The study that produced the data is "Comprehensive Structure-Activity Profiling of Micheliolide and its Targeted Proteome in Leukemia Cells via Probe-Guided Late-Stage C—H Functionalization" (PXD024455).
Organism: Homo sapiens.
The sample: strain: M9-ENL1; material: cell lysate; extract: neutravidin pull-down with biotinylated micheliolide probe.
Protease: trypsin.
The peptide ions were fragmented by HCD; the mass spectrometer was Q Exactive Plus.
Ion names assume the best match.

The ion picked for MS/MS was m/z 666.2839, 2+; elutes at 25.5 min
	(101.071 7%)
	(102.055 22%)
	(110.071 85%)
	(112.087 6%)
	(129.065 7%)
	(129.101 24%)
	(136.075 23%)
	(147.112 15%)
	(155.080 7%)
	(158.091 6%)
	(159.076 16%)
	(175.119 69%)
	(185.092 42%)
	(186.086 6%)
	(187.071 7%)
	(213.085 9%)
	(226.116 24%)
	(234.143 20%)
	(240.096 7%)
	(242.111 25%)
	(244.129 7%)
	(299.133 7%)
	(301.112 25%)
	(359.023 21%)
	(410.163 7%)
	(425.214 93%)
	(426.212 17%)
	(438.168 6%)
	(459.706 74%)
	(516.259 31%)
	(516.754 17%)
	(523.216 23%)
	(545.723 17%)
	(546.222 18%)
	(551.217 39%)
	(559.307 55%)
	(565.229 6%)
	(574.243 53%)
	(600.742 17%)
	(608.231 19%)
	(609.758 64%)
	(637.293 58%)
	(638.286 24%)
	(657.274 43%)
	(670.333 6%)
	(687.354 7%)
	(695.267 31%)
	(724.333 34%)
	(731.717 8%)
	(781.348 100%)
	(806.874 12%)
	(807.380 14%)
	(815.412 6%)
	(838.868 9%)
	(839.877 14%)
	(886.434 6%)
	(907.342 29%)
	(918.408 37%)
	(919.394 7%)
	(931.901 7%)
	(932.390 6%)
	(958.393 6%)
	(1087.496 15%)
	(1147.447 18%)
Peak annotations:
- internal AG-CO, 101.071
- imm H, 110.071
- imm R-NH3, 112.087
- internal AG, 129.065
- imm Y, 136.075
- y1-NH3, 158.091
- y1, 175.119
- b2, 185.092
- internal AGG, 186.086
- internal PD, 213.085
- b3, 242.111
- b4, 299.133
- internal AGGD, 301.112
- y3, 425.214
- y8^2, 459.706
- y4-NH3, 523.216
- y10^2, 545.723
- y10^2 iso1, 546.222
- b6, 551.217
- y11-H2O^2, 565.229
- y11^2, 574.243
- b7, 608.231
- y12^2, 609.758
- y5, 637.293
- parent-H2O^2, 657.274
- b8, 695.267
- y6, 724.333
- y7, 781.348
- b10, 907.342
- y8, 918.408
Call: (+42.01)-AAGGDHGSPDSYR
Estimated probability: 0.99
Mods: acetylation on the N-terminus
Elemental formula: C54H78N18O22
Precursor error: -0.4 ppm
Backbone bonds with an ion: 10 of 12
Organism: Homo sapiens
Neutral mass: 1330.553 Da